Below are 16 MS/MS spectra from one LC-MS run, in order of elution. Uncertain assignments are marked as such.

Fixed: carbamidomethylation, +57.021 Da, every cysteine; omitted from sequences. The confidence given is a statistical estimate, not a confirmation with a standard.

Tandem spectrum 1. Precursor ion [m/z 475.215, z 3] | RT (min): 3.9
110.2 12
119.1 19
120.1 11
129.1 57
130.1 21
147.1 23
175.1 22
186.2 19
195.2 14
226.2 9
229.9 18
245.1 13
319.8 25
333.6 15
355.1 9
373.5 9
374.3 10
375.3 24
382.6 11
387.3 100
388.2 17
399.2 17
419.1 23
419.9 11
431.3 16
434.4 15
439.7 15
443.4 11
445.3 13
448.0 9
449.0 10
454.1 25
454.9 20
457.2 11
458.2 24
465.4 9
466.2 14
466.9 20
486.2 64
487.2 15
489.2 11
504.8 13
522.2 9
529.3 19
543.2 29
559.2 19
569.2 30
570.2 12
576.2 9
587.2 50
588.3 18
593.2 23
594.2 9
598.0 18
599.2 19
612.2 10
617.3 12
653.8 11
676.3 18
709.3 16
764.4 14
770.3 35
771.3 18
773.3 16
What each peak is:
  147.1 y_1+
  375.3 y_4+
  522.2 y_5+
  593.2 y_6+
  419.1 y_8++
  387.3 b_3+
  486.2 b_4+
  587.2 b_5+
  569.2 b_5-H2O+
  458.2 a_4+
  129.1 a_1+ or y_1-H2O+
  388.2 b_3+ 13C
  487.2 b_4+ 13C
  588.3 b_5+ 13C
  594.2 y_6+ 13C
Proposed sequence: RDDVTPM(+15.99)AM(+15.99)GGNK
Assignment confidence: very strong
Chemical formula: C55H94N18O22S2
Intensity explained: 39%
Observed mass: 1422.623 Da

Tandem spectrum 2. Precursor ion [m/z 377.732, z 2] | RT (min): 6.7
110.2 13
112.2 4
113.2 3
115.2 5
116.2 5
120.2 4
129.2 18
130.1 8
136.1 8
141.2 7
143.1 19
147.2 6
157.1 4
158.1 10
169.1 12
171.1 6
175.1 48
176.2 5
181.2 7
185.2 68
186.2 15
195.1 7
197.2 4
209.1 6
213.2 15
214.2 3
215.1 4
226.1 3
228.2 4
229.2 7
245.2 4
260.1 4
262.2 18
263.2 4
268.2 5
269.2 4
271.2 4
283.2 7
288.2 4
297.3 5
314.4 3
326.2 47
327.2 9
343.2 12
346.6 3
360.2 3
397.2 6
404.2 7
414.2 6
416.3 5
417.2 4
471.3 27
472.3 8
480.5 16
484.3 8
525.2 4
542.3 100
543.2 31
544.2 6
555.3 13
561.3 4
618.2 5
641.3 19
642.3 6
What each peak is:
  175.1 y_1+
  343.2 y_3+
  414.2 y_4+
  471.3 y_5+
  542.3 y_6+
  641.3 y_7+
  213.2 b_2+
  157.1 y_1-H2O+
  158.1 y_1-NH3+
  228.2 y_2-H2O+
  229.2 y_2-NH3+
  326.2 y_3-NH3+
  397.2 y_4-NH3+
  525.2 y_6-NH3+
  195.1 b_2-H2O+
  185.2 a_2+
  472.3 y_5+ 13C
  543.2 y_6+ 13C
  642.3 y_7+ 13C
Proposed sequence: IVAGAPAR
Assignment confidence: very strong
Chemical formula: C33H59N11O9
Intensity explained: 58%
Observed mass: 753.449 Da

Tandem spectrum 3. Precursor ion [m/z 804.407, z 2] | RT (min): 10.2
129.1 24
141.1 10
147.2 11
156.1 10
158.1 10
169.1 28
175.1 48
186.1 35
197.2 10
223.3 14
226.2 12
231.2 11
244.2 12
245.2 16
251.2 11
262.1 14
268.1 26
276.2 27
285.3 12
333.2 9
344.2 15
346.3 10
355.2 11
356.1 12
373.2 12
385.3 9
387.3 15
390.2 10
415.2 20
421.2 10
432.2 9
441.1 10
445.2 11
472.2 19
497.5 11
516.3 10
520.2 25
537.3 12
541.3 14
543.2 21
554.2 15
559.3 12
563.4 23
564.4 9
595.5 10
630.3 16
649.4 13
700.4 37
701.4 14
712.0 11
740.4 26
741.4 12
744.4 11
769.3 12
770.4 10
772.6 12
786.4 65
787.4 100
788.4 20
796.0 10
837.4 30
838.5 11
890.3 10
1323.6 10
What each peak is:
  175.1 y_1+
  563.4 y_5+
  700.4 y_6+
  837.4 y_7+
  1323.6 y_11+
  712.0 y_12++
  186.1 b_2+
  285.3 b_3+
  169.1 b_2-NH3+
  268.1 b_3-NH3+
  890.3 b_8-H2O+
  158.1 a_2+ or y_1-NH3+
  564.4 y_5+ 13C
  701.4 y_6+ 13C
  838.5 y_7+ 13C
Proposed sequence: GQVDENKHHGALFR
Assignment confidence: strong
Chemical formula: C69H106N24O21
Intensity explained: 28%
Observed mass: 1606.799 Da

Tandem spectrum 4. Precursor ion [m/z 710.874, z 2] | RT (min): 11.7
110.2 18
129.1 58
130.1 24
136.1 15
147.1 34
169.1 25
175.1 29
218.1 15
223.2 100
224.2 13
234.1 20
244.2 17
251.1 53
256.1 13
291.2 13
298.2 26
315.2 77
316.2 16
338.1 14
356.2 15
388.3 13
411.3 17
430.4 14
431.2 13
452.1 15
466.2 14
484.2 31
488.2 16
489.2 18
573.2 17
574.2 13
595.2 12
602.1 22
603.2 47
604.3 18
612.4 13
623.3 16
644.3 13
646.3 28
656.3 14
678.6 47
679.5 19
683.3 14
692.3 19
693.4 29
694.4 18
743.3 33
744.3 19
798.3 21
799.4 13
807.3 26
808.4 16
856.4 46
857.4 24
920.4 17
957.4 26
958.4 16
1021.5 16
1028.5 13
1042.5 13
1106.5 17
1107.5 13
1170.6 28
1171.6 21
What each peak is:
  147.1 y_1+
  218.1 y_2+
  315.2 y_3+
  430.4 y_4+
  798.3 y_8+
  1042.5 y_10+
  1170.6 y_11+
  251.1 b_2+
  623.3 b_5+
  1106.5 b_10+
  129.1 y_1-H2O+
  298.2 y_3-NH3+
  683.3 y_7-H2O+
  223.2 a_2+
  466.2 a_4+
  595.2 a_5+
  799.4 y_8+ 13C
  1107.5 b_10+ 13C
  1171.6 y_11+ 13C
Proposed sequence: HIKDEPASLDPAK
Assignment confidence: very strong
Chemical formula: C62H101N17O21
Intensity explained: 38%
Observed mass: 1419.733 Da

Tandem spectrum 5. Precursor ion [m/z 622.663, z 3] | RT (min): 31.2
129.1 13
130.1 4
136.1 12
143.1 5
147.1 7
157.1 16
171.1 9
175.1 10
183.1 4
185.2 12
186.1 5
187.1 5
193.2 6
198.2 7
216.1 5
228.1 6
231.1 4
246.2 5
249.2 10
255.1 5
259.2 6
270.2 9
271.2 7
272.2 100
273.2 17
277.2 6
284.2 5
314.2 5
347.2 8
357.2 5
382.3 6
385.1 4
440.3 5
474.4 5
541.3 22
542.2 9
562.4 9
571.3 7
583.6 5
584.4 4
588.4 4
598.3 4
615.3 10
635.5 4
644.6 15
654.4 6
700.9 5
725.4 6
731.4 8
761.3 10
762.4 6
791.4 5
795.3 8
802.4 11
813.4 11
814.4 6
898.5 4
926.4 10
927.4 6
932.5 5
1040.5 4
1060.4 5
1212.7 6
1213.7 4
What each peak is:
  175.1 y_1+
  272.2 y_2+
  541.3 y_5+
  654.4 y_6+
  725.4 y_7+
  385.1 b_3+
  193.2 b_3++
  615.3 b_5+
  813.4 b_7+
  926.4 b_8+
  1040.5 b_9+
  571.3 b_10++
  1212.7 b_11+
  157.1 y_1-H2O+
  255.1 y_2-NH3+
  795.3 b_7-H2O+
  562.4 b_10-H2O++
  731.4 b_14-H2O++
  357.2 a_3+
  542.2 y_5+ 13C
  814.4 b_7+ 13C
  927.4 b_8+ 13C
  1213.7 b_11+ 13C
Proposed sequence: LDRTEPTLNTAIPGDPR
Assignment confidence: very strong
Chemical formula: C79H132N24O28
Intensity explained: 50%
Observed mass: 1864.967 Da

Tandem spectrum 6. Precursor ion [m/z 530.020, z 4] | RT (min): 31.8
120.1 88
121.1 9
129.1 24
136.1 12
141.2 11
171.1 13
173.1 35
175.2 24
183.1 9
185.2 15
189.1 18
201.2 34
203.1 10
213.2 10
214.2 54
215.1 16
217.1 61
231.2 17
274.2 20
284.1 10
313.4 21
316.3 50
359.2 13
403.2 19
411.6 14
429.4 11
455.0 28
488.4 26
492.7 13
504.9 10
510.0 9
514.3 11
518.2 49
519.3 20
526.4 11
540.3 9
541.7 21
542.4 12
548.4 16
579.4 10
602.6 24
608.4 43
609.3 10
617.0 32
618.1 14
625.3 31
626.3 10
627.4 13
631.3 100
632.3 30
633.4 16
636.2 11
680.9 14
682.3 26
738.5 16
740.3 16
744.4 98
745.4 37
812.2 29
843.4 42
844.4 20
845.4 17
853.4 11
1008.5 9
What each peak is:
  175.2 y_1+
  359.2 y_3+
  488.4 y_4+
  625.3 y_5+
  313.4 y_5++
  740.3 y_6+
  853.4 y_7+
  548.4 y_9++
  617.0 y_10++
  812.2 y_13++
  120.1 immonium F
  626.3 y_5+ 13C
Proposed sequence: FM(+15.99)SLFDKHNKLDHEIAR
Assignment confidence: very strong
Chemical formula: C94H145N27O27S
Intensity explained: 21%
Observed mass: 2116.051 Da

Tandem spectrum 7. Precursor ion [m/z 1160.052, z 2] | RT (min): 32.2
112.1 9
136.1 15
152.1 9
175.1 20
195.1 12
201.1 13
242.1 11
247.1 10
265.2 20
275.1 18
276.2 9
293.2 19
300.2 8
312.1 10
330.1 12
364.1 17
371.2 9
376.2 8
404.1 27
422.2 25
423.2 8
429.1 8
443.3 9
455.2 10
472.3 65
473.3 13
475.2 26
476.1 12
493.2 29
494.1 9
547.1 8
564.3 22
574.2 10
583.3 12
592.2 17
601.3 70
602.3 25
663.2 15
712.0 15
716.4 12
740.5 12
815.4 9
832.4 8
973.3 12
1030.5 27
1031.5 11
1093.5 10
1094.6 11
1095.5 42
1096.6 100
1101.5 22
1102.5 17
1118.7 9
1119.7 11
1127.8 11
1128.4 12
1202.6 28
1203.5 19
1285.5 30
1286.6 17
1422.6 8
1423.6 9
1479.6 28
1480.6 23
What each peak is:
  175.1 y_1+
  472.3 y_4+
  601.3 y_5+
  716.4 y_6+
  973.3 y_9+
  1030.5 y_10+
  1101.5 y_11+
  1202.6 y_12+
  1095.5 y_21++
  293.2 b_2+
  422.2 b_3+
  493.2 b_4+
  592.2 b_5+
  663.2 b_6+
  583.3 y_5-H2O+
  275.1 b_2-H2O+
  404.1 b_3-H2O+
  475.2 b_4-H2O+
  574.2 b_5-H2O+
  265.2 a_2+
  564.3 a_5+
  815.4 y_7+ or b_8-H2O+
  136.1 immonium Y
  423.2 b_3+ 13C
  473.3 y_4+ 13C
  494.1 b_4+ 13C
  602.3 y_5+ 13C
  1031.5 y_10+ 13C
  1102.5 y_11+ 13C
  1203.5 y_12+ 13C
Proposed sequence: EYEAVAIGHM(+15.99)TAGGTVDEPISR
Assignment confidence: very strong
Chemical formula: C98H155N27O36S
Intensity explained: 57%
Observed mass: 2318.089 Da

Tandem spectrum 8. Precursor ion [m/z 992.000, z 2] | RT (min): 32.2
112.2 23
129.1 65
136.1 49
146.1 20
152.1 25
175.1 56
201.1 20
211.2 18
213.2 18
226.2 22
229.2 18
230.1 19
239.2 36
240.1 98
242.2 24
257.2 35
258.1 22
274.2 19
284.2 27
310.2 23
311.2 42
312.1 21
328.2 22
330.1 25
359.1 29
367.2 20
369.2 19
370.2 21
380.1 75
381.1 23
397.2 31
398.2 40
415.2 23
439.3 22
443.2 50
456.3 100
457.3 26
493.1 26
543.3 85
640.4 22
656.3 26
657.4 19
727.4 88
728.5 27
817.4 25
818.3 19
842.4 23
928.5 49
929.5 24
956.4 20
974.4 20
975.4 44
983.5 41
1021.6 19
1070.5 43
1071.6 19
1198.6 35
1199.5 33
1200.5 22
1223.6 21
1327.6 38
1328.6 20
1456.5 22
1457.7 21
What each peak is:
  175.1 y_1+
  1327.6 y_11+
  1456.5 y_12+
  956.4 y_16++
  456.3 b_4+
  656.3 b_6+
  817.4 y_7-H2O+
  439.3 b_4-NH3+
  974.4 b_9-H2O+ or y_8-NH3+
  457.3 b_4+ 13C
  1328.6 y_11+ 13C
  1457.7 y_12+ 13C
Proposed sequence: AIRDAEHAQRISETTER
Assignment confidence: moderate
Observed mass: 1981.985 Da

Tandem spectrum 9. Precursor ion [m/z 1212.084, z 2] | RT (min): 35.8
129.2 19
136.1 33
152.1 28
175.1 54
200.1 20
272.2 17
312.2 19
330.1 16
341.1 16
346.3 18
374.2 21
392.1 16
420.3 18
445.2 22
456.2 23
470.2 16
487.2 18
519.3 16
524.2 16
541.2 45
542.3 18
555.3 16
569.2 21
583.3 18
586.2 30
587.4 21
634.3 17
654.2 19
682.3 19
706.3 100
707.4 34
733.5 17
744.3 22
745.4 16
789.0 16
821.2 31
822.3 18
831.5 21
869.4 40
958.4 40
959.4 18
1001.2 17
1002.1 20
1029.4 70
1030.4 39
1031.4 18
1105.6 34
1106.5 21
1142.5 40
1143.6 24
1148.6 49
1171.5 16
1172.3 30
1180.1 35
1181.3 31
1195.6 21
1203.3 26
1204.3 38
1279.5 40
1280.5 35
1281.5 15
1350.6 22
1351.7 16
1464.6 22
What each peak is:
  175.1 y_1+
  346.3 y_3+
  445.2 y_4+
  706.3 y_6+
  821.2 y_7+
  958.4 y_8+
  1029.4 y_9+
  1142.5 y_10+
  1279.5 y_11+
  1350.6 y_12+
  1464.6 y_13+
  586.2 b_6+
  272.2 y_2-NH3+
  341.1 b_4-H2O+
  456.2 b_5-NH3+
  569.2 b_6-NH3+
  682.3 b_7-NH3+
  129.2 a_2+
  1203.3 precursor-H2O++
  707.4 y_6+ 13C
  822.3 y_7+ 13C
  1030.4 y_9+ 13C
  1143.6 y_10+ 13C
  1280.5 y_11+ 13C
  1351.7 y_12+ 13C
Proposed sequence: VGSDNLLM(+15.99)INAHIAHDCTVGNR
Assignment confidence: very strong
Chemical formula: C99H163N33O34S2
Intensity explained: 47%
Observed mass: 2422.153 Da

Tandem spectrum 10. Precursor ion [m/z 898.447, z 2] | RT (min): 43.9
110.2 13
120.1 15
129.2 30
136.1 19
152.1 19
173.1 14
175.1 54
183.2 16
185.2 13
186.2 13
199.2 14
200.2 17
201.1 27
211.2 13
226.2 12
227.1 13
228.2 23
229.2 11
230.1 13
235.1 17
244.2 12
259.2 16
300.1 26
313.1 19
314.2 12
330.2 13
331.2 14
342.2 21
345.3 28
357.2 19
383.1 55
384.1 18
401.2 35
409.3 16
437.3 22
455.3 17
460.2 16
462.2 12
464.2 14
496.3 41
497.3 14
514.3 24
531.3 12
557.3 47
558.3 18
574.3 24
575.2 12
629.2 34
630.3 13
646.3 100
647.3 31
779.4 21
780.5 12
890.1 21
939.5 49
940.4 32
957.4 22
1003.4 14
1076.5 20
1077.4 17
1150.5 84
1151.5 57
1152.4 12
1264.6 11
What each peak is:
  175.1 y_1+
  464.2 y_4+
  1150.5 y_10+
  531.3 b_4+
  646.3 b_5+
  228.2 y_2-H2O+
  514.3 b_4-NH3+
  629.2 b_5-NH3+
  129.2 a_1+
  120.1 immonium F
  630.3 b_5-NH3+ 13C
  647.3 b_5+ 13C
  1151.5 y_10+ 13C
Proposed sequence: RFLNDPQAFNEAFAR
Assignment confidence: strong
Chemical formula: C81H118N24O23
Intensity explained: 33%
Observed mass: 1794.879 Da

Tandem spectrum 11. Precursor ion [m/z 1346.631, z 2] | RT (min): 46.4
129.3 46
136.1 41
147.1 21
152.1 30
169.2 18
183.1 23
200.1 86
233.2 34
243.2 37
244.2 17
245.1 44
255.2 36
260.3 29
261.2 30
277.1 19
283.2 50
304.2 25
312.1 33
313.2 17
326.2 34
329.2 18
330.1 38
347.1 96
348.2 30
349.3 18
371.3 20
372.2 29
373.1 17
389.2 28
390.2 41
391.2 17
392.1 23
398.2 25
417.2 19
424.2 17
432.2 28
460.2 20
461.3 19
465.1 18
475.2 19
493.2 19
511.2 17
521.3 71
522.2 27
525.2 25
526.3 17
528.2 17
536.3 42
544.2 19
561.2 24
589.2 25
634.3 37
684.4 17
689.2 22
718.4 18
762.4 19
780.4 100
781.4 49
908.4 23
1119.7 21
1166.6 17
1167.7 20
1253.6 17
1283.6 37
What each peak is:
  147.1 y_1+
  260.3 y_2+
  389.2 y_3+
  536.3 y_4+
  780.4 y_6+
  908.4 y_7+
  1253.6 y_11+
  200.1 b_2+
  347.1 b_3+
  460.2 b_4+
  589.2 b_5+
  243.2 y_2-NH3+
  371.3 y_3-H2O+
  372.2 y_3-NH3+
  762.4 y_6-H2O+
  183.1 b_2-NH3+
  329.2 b_3-H2O+
  330.1 b_3-NH3+
  432.2 a_4+
  561.2 a_5+
  1166.6 y_10+ or b_10+
  136.1 immonium Y
  781.4 y_6+ 13C
Proposed sequence: AQM(+15.99)IEYGDNQLCSGSNKPFFEIK
Assignment confidence: strong
Chemical formula: C117H178N30O39S2
Intensity explained: 43%
Observed mass: 2691.247 Da

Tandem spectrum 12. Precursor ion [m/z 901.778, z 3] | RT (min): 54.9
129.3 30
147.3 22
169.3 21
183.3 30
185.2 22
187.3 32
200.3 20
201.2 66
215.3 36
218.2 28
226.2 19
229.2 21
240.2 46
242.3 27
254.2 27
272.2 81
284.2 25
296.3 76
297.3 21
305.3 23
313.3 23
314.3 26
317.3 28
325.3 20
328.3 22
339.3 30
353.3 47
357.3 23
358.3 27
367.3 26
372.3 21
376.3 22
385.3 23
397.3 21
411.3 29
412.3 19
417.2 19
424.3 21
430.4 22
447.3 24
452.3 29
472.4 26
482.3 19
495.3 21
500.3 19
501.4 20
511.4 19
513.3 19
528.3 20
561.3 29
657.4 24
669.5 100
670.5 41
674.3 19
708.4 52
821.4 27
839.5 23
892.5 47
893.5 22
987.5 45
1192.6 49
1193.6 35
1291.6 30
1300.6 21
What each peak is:
  147.3 y_1+
  218.2 y_2+
  317.3 y_3+
  430.4 y_4+
  501.4 y_5+
  669.5 y_7+
  839.5 y_9+
  201.2 b_2+
  314.3 b_3+
  528.3 b_5+
  200.3 y_2-H2O+
  657.4 y_13-H2O++
  183.3 b_2-H2O+
  296.3 b_3-H2O+
  670.5 y_7+ 13C
Proposed sequence: VTILTPGM(+15.99)DEQGNM(+15.99)SEEGIPAALVAK
Assignment confidence: strong
Chemical formula: C114H191N29O42S2
Intensity explained: 28%
Observed mass: 2702.312 Da

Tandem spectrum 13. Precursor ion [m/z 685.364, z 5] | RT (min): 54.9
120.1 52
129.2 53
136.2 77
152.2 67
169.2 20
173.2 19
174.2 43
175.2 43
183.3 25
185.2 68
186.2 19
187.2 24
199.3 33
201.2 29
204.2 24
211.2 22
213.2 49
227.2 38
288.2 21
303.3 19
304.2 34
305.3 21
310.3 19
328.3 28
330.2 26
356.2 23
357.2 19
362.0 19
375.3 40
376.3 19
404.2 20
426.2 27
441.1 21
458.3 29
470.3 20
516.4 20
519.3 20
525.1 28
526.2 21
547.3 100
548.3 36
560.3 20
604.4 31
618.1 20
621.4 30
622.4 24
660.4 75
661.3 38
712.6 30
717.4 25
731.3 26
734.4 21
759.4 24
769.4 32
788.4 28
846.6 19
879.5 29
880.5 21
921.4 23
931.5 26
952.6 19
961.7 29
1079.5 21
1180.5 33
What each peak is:
  375.3 y_3+
  547.3 y_5+
  660.4 y_6+
  759.4 y_7+
  931.5 y_9+
  328.3 b_3+
  213.2 b_4++
  879.5 b_8+
  846.6 b_15++
  961.7 b_17++
  952.6 b_17-H2O++
  310.3 b_3-H2O+ or b_6-H2O++
  548.3 y_5+ 13C
  661.3 y_6+ 13C
  880.5 b_8+ 13C
Proposed sequence: KAKPVLLEPIM(+15.99)KVEVETPEENTGDVIGDLSR
Assignment confidence: strong
Chemical formula: C149H252N38O51S
Intensity explained: 28%
Observed mass: 3421.784 Da

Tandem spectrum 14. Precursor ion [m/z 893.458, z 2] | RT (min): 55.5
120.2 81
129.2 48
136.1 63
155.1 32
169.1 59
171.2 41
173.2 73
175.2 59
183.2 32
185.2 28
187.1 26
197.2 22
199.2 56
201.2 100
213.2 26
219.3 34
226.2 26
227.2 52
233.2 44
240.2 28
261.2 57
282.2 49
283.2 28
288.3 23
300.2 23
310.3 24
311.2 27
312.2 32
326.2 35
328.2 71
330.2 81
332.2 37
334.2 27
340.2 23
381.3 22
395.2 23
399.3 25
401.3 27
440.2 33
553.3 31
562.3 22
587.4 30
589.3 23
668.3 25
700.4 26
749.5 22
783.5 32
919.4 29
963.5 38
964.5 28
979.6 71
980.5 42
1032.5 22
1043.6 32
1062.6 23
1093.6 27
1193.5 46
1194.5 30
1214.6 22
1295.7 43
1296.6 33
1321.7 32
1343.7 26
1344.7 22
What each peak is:
  175.2 y_1+
  288.3 y_2+
  401.3 y_3+
  587.4 y_5+
  700.4 y_6+
  1043.6 y_9+
  199.2 b_2+
  328.2 b_3+
  310.3 b_3-H2O+
  171.2 a_2+
  300.2 a_3+
  399.3 a_4+
Proposed sequence: TPEVSDNPVM(+15.99)IGELLR
Assignment confidence: strong
Chemical formula: C76H128N20O27S
Intensity explained: 18%
Observed mass: 1784.901 Da

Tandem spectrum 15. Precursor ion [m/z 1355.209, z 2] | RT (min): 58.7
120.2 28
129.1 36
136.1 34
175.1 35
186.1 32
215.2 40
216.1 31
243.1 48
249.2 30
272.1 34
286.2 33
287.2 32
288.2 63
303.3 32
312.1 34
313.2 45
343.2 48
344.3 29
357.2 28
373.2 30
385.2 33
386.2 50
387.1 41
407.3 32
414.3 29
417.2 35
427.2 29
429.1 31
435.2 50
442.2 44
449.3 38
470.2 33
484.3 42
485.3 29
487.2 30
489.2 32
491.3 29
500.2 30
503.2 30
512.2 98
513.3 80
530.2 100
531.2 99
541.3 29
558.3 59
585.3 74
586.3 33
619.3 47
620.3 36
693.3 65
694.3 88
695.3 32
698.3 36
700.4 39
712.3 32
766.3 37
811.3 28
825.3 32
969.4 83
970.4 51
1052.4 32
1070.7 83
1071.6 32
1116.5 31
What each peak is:
  373.2 y_3+
  558.3 y_5+
  1070.7 y_10+
  249.2 b_2+
  435.2 b_4+
  129.1 y_1-H2O+
  541.3 y_5-NH3+
  288.2 b_3-H2O+
  417.2 b_4-H2O+
  1071.6 y_10+ 13C
Proposed sequence: FTGEVSLTGQPFVM(+15.99)EPSKTVGQLLK
Assignment confidence: weak
Observed mass: 2708.403 Da

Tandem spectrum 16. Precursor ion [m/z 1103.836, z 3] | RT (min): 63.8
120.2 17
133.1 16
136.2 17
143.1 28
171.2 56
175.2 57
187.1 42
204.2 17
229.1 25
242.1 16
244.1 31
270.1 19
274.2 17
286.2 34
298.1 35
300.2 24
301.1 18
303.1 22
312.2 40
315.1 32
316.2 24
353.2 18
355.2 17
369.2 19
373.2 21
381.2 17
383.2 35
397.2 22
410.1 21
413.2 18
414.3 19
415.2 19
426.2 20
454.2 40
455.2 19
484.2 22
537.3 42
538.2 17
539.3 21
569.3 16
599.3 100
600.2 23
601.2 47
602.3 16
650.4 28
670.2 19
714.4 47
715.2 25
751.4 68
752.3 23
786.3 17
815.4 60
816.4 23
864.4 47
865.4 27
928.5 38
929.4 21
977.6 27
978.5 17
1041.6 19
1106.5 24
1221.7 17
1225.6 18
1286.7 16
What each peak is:
  175.2 y_1+
  312.2 y_2+
  383.2 y_3+
  454.2 y_4+
  601.2 y_5+
  714.4 y_6+
  815.4 y_7+
  928.5 y_8+
  1041.6 y_9+
  171.2 b_2+
  286.2 b_3+
  414.3 b_4+
  786.3 b_8+
  397.2 b_4-NH3+
  143.1 a_2+
  120.2 immonium F
  602.3 y_5+ 13C
  715.2 y_6+ 13C
  816.4 y_7+ 13C
  929.4 y_8+ 13C
Proposed sequence: VADQGEEGIVEADSADGSFM(+15.99)DELLTLM(+15.99)AAHR
Assignment confidence: strong
Chemical formula: C137H217N37O54S2
Intensity explained: 37%
Observed mass: 3308.486 Da

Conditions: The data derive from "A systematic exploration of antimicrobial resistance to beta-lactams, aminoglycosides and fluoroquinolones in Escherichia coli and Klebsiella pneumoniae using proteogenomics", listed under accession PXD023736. organism=Escherichia coli. Digestion was done with trypsin. The spectra come from Orbitrap Fusion Lumos, and fragmentation was by HCD. Expect fragment mass errors of up to 0.5 m/z.